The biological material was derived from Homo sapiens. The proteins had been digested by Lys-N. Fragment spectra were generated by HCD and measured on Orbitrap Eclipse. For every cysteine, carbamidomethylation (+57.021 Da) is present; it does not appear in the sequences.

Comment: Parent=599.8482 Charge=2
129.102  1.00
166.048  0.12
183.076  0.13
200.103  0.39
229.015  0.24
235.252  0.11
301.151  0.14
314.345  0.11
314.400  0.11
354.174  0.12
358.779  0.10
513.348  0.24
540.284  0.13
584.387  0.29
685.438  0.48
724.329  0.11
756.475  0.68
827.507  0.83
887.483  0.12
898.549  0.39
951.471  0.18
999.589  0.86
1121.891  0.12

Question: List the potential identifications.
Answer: AQTAAATAPRIK
Match confidence: 99%

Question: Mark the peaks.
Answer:
ion	m/z
y4	513.348
y5	584.387
y6	685.438
y7	756.475
y8	827.507
y9	898.549
y10	999.589
b2	200.103
b3	301.151
y1-H2O	129.102
b2-NH3	183.076
b4-H2O	354.174

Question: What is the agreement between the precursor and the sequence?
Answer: Referenced to the computed m/z of 599.8488, the error is -0.9 ppm.

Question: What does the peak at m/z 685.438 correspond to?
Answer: mz=685.438; ion=y6; description=the last 6 residues (TAPRIK), charge 1+

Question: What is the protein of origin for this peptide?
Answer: Succinate dehydrogenase [ubiquinone] iron-sulfur subunit, mitochondrial (SDHB, P21912), residues 29 to 40.

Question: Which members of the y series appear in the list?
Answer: y4, y5, y6, y7, y8, y9 and y10.